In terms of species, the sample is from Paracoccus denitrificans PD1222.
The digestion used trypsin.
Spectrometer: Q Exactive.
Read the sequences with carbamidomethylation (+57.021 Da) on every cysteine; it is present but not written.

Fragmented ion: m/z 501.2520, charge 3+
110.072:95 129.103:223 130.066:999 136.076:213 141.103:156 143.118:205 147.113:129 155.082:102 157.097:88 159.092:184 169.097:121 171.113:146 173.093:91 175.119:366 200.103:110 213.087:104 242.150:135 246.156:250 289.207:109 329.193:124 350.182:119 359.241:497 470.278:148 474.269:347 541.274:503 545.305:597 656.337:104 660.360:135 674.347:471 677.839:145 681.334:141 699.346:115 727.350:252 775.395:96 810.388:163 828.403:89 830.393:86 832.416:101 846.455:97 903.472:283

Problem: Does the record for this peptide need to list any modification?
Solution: No modification to report.

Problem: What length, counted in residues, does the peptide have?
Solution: The peptide is 13 residues long.

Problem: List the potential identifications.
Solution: ATRPDWTEADIAR (0.99)

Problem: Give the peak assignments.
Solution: 155.082 b2-H2O, 159.092 imm. W, 173.093 b2, 175.119 y1, 213.087 int(PD), 246.156 y2, 329.193 b3, 359.241 y3, 474.269 y4, 541.274 b5, 545.305 y5, 656.337 y6-H2O, 674.347 y6, 727.350 b6, 775.395 y7, 810.388 b7-H2O, 828.403 b7

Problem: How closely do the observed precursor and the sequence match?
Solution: m/z calculated: 501.2513. Resulting error: +1.4 ppm.

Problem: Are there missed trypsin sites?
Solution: No missed cleavages.

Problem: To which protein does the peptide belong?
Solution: GCN5-related N-acetyltransferase (Pden_1981, A1B3H9), residues 43 to 55.